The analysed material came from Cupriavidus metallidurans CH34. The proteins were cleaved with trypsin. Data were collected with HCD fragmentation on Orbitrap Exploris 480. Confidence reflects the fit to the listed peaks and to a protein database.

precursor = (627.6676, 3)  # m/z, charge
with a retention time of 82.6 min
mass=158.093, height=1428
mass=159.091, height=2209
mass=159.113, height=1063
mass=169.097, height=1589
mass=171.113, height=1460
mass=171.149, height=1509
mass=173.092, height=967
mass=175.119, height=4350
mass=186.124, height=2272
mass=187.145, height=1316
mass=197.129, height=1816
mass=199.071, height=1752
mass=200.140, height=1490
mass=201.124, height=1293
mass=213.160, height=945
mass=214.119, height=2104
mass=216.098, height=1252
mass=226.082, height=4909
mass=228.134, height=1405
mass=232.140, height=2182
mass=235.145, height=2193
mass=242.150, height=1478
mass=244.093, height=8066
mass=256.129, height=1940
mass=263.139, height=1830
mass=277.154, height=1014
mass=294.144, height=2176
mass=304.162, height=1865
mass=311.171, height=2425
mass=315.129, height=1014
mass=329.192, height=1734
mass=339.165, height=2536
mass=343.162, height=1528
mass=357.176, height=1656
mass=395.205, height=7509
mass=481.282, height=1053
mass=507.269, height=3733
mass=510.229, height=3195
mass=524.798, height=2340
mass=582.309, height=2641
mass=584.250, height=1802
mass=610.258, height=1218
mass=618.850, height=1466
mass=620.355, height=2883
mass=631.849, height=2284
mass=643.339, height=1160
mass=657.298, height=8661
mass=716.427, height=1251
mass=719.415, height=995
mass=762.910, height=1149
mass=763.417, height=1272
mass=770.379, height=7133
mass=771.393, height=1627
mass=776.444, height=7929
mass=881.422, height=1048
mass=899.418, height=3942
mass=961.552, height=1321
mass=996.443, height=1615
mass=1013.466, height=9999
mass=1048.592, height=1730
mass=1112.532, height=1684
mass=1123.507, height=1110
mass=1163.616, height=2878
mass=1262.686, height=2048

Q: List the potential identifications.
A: ENIYVVDSK(cam)GVIFQGR, highly likely, 90%

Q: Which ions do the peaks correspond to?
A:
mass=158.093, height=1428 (y1-NH3)
mass=159.091, height=2209 (unassigned)
mass=159.113, height=1063 (unassigned)
mass=169.097, height=1589 (unassigned)
mass=171.113, height=1460 (unassigned)
mass=171.149, height=1509 (unassigned)
mass=173.092, height=967 (unassigned)
mass=175.119, height=4350 (y1)
mass=186.124, height=2272 (unassigned)
mass=187.145, height=1316 (unassigned)
mass=197.129, height=1816 (unassigned)
mass=199.071, height=1752 (unassigned)
mass=200.140, height=1490 (unassigned)
mass=201.124, height=1293 (unassigned)
mass=213.160, height=945 (unassigned)
mass=214.119, height=2104 (unassigned)
mass=216.098, height=1252 (a2)
mass=226.082, height=4909 (b2-H2O)
mass=228.134, height=1405 (unassigned)
mass=232.140, height=2182 (y2)
mass=235.145, height=2193 (unassigned)
mass=242.150, height=1478 (unassigned)
mass=244.093, height=8066 (b2)
mass=256.129, height=1940 (unassigned)
mass=263.139, height=1830 (unassigned)
mass=277.154, height=1014 (unassigned)
mass=294.144, height=2176 (unassigned)
mass=304.162, height=1865 (unassigned)
mass=311.171, height=2425 (unassigned)
mass=315.129, height=1014 (unassigned)
mass=329.192, height=1734 (unassigned)
mass=339.165, height=2536 (b3-H2O)
mass=343.162, height=1528 (unassigned)
mass=357.176, height=1656 (b3)
mass=395.205, height=7509 (unassigned)
mass=481.282, height=1053 (y8²⁺)
mass=507.269, height=3733 (y4)
mass=510.229, height=3195 (unassigned)
mass=524.798, height=2340 (y9²⁺)
mass=582.309, height=2641 (y10²⁺)
mass=584.250, height=1802 (unassigned)
mass=610.258, height=1218 (unassigned)
mass=618.850, height=1466 (unassigned)
mass=620.355, height=2883 (y5)
mass=631.849, height=2284 (y11²⁺)
mass=643.339, height=1160 (unassigned)
mass=657.298, height=8661 (unassigned)
mass=716.427, height=1251 (unassigned)
mass=719.415, height=995 (y6)
mass=762.910, height=1149 (y13²⁺)
mass=763.417, height=1272 (y13²⁺ 13C)
mass=770.379, height=7133 (unassigned)
mass=771.393, height=1627 (unassigned)
mass=776.444, height=7929 (y7)
mass=881.422, height=1048 (unassigned)
mass=899.418, height=3942 (unassigned)
mass=961.552, height=1321 (y8)
mass=996.443, height=1615 (unassigned)
mass=1013.466, height=9999 (unassigned)
mass=1048.592, height=1730 (y9)
mass=1112.532, height=1684 (unassigned)
mass=1123.507, height=1110 (unassigned)
mass=1163.616, height=2878 (y10)
mass=1262.686, height=2048 (y11)

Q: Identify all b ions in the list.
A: b2 and b3.